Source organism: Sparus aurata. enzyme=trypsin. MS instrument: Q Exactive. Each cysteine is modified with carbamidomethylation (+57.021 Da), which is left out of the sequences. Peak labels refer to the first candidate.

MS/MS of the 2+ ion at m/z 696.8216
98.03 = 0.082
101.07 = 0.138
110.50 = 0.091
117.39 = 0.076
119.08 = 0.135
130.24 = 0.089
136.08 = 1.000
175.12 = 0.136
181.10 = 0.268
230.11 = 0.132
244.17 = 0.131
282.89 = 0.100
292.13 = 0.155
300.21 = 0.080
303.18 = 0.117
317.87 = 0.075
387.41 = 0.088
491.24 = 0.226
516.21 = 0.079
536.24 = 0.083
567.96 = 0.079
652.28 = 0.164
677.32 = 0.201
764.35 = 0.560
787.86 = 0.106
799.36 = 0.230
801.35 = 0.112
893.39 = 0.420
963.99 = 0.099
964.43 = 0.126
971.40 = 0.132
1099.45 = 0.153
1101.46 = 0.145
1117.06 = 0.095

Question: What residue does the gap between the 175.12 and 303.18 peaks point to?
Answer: Here the gap is 128.06, a match for glutamine (Q) with its residue mass of 128.06.

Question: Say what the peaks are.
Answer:
* 101.07 = imm. Q
* 175.12 = y1
* 303.18 = y2
* 491.24 = y4
* 677.32 = y5
* 764.35 = y6
* 893.39 = y7
* 964.43 = y8

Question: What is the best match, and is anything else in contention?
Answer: LSNNAESWGMQR
Estimated probability: 99%
Likely also present: YQQGDFGYCPR [z=2] - b2 292.13, y5 652.28, y6 799.36, y8 971.40, y9 1099.45